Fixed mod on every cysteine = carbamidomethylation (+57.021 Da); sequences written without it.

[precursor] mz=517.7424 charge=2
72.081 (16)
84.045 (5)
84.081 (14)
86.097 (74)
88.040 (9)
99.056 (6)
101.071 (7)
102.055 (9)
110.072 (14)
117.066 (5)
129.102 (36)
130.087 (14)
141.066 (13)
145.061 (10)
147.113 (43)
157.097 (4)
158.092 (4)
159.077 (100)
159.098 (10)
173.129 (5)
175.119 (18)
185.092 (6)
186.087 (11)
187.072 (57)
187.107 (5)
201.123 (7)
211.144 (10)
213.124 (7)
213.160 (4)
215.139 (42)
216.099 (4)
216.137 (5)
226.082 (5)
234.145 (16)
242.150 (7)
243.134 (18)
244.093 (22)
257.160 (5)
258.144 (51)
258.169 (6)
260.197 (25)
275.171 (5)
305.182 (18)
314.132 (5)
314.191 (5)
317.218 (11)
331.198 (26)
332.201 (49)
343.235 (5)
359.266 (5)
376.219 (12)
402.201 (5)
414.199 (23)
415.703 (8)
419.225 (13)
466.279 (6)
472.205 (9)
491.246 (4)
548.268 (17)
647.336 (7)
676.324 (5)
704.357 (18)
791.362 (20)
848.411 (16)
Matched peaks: 147.11 [y1 +K]; 234.15 [y2 +S]; 305.18 [y3 +A]; 419.23 [y4 +N]; 548.27 [y5 +E]; 647.34 [y6 +V]; 704.36 [y7 +G]; 848.41 [y9 +GS]; 187.07 [b2 +DA]; 244.09 [b3 +G]; 129.10 [y1-H2O]; 130.09 [y1-NH3]; 216.14 [y2-H2O]; 402.20 [y4-NH3]; 415.70 [y9-H2O^2]; 226.08 [b3-H2O]; 88.04 [a1]; 159.08 [a2]; 216.10 [a3]; 414.20 [int(VENA)]; 72.08 [V immonium]; 84.05 [E-H2O immonium]; 84.08 [K-NH3 immonium]; 102.06 [E immonium]
Candidates, best first:
1) DAGSGVENASK, 99%
Molecular formula: C40H67N13O19; Precursor error: +2.5 ppm; Share of listed intensity explained: 47%; Cleavages seen: 9 of 10; From protein: Very long-chain specific acyl-CoA dehydrogenase, mitochondrial (acdh-12, Q19057); Organism: Caenorhabditis elegans; Residues whose order the peaks leave open: D1-A2

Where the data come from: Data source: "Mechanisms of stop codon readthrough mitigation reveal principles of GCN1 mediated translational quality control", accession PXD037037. Species in the dataset: Caenorhabditis elegans and Homo sapiens. Proteins were subjected to digestion with trypsin. Spectra were recorded on Q Exactive HF using HCD fragmentation.